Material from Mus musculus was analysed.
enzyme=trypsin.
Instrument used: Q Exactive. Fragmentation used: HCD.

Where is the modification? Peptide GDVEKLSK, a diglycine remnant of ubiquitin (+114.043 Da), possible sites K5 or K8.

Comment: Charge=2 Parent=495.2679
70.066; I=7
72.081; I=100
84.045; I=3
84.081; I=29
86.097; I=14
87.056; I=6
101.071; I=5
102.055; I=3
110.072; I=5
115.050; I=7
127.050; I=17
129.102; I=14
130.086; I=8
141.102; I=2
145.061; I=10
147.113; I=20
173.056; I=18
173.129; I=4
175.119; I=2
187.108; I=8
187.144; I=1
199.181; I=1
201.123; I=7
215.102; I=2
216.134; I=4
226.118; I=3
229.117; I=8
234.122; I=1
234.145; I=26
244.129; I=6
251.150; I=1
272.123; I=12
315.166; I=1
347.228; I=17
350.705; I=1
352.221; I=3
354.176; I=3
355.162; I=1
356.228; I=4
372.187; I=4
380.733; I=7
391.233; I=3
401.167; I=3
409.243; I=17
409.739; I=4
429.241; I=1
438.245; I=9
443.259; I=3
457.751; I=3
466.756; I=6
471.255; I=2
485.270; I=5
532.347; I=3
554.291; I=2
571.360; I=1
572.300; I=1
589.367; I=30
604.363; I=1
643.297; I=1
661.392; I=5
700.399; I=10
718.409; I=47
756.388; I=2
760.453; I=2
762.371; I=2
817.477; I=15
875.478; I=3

It is K5, and not K8, that fits y1 at 147.113, y2 at 234.145 and y3 at 347.228. The site is K5, and the peptide is written GDVEK[+114.0429]LSK.

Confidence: 0.99
Annotation:
72.081 immonium V
84.045 immonium E-18
84.081 immonium K-17
86.097 immonium L/I
102.055 immonium E
129.102 y1-18
130.086 y1-17
145.061 a2
147.113 y1
173.056 b2
173.129 internal LS-28
187.108 internal DV-28
201.123 internal LS
215.102 internal DV
216.134 y2-18
229.117 internal VE
234.145 y2
244.129 a3
272.123 b3
347.228 y3
350.705 y5-18^2+
354.176 internal EK[+114.0429]-18
356.228 internal K[+114.0429]L
372.187 internal EK[+114.0429]
401.167 b4
409.243 y6^2+
443.259 internal K[+114.0429]LS
457.751 y7-18^2+
466.756 y7^2+
471.255 internal VEK[+114.0429]
485.270 internal EK[+114.0429]L
571.360 y4-18
572.300 internal EK[+114.0429]LS
589.367 y4
700.399 y5-18
718.409 y5
756.388 b6
817.477 y6